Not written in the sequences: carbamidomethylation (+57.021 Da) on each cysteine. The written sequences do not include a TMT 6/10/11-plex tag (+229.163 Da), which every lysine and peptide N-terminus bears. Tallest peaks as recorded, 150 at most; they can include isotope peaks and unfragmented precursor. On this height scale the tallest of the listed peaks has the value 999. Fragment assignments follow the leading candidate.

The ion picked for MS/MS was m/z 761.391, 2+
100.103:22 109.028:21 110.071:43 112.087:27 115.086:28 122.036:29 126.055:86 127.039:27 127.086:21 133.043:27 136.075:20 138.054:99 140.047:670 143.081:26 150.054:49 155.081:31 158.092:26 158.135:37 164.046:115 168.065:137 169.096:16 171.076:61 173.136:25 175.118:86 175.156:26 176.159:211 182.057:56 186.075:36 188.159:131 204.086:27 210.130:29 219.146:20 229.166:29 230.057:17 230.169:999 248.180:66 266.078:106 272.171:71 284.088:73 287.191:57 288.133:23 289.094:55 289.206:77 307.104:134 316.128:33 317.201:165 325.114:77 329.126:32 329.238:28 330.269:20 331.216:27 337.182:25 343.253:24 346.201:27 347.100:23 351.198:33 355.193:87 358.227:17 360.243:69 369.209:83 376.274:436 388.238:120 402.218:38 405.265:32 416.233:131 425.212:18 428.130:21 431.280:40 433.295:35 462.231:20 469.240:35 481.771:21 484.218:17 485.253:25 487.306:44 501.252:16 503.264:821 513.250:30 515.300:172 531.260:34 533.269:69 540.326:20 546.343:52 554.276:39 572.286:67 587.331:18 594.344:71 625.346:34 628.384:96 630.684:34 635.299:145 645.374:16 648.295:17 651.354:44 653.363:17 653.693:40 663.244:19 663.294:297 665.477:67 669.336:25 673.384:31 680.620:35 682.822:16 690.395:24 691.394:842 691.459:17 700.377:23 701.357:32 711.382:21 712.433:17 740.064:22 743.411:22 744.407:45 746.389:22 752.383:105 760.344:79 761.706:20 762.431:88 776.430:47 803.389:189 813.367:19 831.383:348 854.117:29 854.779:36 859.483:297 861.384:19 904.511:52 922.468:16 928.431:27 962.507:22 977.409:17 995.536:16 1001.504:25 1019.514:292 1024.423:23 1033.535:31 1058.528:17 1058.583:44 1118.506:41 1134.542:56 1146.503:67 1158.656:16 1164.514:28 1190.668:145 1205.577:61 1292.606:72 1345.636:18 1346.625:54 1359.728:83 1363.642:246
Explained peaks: 376.274 is y_1; 594.344 is y_2; 691.394 is y_3; 859.483 is y_5; 1019.514 is y_6; 1134.542 is y_7; 1205.577 is y_8; 317.201 is b_1; 388.238 is b_2; 503.264 is b_3; 663.294 is b_4; 831.383 is b_6; 928.431 is b_7; 1146.503 is b_8; 673.384 is y_3-H2O; 485.253 is b_3-H2O; 813.367 is b_6-H2O; 289.206 is a_1; 360.243 is a_2; 635.299 is a_4; 803.389 is a_6; 1118.506 is a_8; 752.383 is parent-H2O^2; 329.126 is int CPA; 347.100 is int ADC; 484.218 is int PAPW[+31.9898]; 133.043 is Imm-C(cam); 230.169 is whole tag
Candidate peptides:
* SADCPAPW[+31.9898]K 90%
Modified residues: dioxidation on W8 | Monoisotopic mass: 1520.7699 Da | Intensity explained: 48% | Bonds covered: 7 of 8 | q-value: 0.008 | Precursor neutral mass: 1520.767 Da | Order not fixed by the main ion series: P5-A6

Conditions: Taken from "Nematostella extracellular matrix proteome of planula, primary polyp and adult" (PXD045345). Species sampled: Nematostella vectensis. Enzyme: trypsin. MS/MS acquired on Q Exactive.